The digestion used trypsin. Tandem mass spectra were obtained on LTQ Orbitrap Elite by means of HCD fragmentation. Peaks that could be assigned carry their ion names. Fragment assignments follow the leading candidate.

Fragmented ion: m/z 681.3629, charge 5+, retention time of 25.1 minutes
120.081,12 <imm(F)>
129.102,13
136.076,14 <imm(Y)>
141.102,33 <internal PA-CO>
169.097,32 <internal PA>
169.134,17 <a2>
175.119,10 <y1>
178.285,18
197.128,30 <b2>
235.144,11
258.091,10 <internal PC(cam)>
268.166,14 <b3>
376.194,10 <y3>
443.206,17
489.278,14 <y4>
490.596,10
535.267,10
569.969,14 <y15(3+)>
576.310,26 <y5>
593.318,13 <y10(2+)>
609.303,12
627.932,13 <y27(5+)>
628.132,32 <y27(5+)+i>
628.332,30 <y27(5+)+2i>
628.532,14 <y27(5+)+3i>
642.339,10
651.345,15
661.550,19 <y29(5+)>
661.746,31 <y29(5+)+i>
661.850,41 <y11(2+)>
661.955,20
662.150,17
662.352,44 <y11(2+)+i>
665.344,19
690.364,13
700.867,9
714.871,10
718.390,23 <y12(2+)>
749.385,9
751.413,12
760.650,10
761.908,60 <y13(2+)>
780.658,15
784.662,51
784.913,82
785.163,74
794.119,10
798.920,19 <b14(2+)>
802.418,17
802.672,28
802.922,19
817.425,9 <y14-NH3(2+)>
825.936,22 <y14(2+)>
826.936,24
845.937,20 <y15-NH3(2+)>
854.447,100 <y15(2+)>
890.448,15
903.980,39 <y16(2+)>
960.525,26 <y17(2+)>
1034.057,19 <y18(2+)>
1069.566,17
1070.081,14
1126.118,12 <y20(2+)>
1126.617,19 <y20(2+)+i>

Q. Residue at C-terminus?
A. R (arginine).

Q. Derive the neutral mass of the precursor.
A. That works out to 3401.778 Da: (m/z − 1.00728) × 5.

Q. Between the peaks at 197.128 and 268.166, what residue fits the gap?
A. The distance between the peaks is 71.038, which fits the residue mass of alanine (A), 71.037.

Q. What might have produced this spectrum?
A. {"VPAPC(cam)QYAHKLAFLVGQSIHREPNLSLSNR": "99%"}